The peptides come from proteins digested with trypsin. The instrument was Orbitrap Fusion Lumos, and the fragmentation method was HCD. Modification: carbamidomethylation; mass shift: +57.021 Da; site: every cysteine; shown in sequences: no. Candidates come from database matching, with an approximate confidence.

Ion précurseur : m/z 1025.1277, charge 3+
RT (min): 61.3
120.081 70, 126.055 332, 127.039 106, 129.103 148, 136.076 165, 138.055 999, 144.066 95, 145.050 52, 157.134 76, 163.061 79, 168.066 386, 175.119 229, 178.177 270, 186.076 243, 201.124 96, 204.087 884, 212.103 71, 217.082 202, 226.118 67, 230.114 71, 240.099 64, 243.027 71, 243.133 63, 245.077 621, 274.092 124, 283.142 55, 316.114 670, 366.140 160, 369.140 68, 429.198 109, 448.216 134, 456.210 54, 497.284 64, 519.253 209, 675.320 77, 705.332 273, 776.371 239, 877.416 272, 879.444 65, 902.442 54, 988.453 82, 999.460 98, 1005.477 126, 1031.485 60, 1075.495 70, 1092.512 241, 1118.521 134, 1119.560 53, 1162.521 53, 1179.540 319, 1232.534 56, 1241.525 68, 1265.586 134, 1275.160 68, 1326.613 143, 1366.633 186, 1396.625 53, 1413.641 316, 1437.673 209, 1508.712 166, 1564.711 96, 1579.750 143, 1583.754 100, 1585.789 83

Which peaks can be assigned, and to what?
F immonium 120.081
y1 175.119
int. IS 201.124
int. QT-H2O 212.103
a2 217.082
int. QT 230.114
int. LE 243.133
b2 245.077
b3 316.114
b4 429.198
y4 448.216
y5 519.253
y6 705.332
y7 776.371
y8 877.416
y9-NH3 988.453
y9 1005.477
y10 1092.512
y11-NH3 1162.521
y11 1179.540
y12 1326.613
y13-NH3 1396.625
y13 1413.641
y14-H2O 1508.712
y15 1583.754

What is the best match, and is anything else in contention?
DEALEDEDSKKDDGISFSSQTAWAGSER (99%)